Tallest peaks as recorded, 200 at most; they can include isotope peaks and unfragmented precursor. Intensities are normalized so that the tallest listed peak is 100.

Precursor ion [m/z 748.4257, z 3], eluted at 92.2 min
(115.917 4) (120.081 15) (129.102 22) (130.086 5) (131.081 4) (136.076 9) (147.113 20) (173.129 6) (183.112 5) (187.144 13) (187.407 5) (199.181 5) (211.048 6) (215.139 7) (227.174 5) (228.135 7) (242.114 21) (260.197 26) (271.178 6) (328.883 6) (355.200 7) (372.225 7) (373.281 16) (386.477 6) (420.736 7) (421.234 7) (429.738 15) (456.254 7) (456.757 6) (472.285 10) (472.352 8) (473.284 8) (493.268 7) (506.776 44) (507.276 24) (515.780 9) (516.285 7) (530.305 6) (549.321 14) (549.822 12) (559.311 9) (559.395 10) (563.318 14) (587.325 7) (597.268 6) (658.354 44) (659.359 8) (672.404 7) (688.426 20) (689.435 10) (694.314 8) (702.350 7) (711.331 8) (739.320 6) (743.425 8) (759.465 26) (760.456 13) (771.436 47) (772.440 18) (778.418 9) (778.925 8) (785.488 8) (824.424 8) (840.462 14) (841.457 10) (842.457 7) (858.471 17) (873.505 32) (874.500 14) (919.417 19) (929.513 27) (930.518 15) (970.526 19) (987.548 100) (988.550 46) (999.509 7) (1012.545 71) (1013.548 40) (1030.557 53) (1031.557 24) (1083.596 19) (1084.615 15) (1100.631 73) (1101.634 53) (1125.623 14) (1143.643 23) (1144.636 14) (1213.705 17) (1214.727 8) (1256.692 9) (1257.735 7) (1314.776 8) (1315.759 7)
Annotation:
* 147.113 = y1 +K
* 260.197 = y2 +L
* 373.281 = y3 +I
* 187.144 = y3(2+)
* 472.352 = y4 +V
* 688.426 = y6 +ES
* 759.465 = y7 +A
* 873.505 = y8 +N
* 987.548 = y9 +N
* 1100.631 = y10 +L
* 1213.705 = y11 +I
* 1314.776 = y12 +T
* 271.178 = b3 +KAA
* 372.225 = b4 +T
* 658.354 = b8
* 771.436 = b9 +I
* 858.471 = b10 +S
* 429.738 = b10(2+)
* 929.513 = b11 +A
* 1030.557 = b12 +T
* 515.780 = b12(2+)
* 1143.643 = b13 +I
* 778.418 = b17(2+)
* 129.102 = y1-H2O
* 130.086 = y1-NH3
* 970.526 = y9-NH3
* 1083.596 = y10-NH3
* 183.112 = b2-NH3
* 355.200 = b4-NH3
* 228.135 = b5-H2O(2+)
* 840.462 = b10-H2O
* 420.736 = b10-H2O(2+)
* 1012.545 = b12-H2O
* 506.776 = b12-H2O(2+)
* 1125.623 = b13-H2O
* 563.318 = b13-H2O(2+)
* 199.181 = int. IL-CO
* 215.139 = int. TI
* 227.174 = int. IL
* 421.234 = b10-H2O(2+) 13C
* 507.276 = b12-H2O(2+) 13C
* 516.285 = b12(2+) 13C
* 659.359 = b8 13C
* 689.435 = y6 13C
* 772.440 = b9 13C
* 778.925 = b17(2+) 13C
* 930.518 = b11 13C
* 988.550 = y9 13C
* 1013.548 = b12-H2O 13C
* 1031.557 = b12 13C
* 1101.634 = y10 13C
* 1144.636 = b13 13C
Possible identities:
* KAATTGGAISATILNNAESVILK (prob. 0.99)
Mods: none; Formula: C97H171N27O33; Calculated mass: 2242.2533 Da; Explained intensity: 76%; Cleavages seen: 16 of 22; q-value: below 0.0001; Organism: Toxoplasma gondii; Order not fixed by the main ion series: K1-A3, T5-A8, E18-S19

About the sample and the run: Sample: Toxoplasma gondii ME49. Recorded for this sample: strain: ME49; extract: in-gel tryptic digest. Cleavage enzyme: trypsin. Run on Orbitrap Eclipse.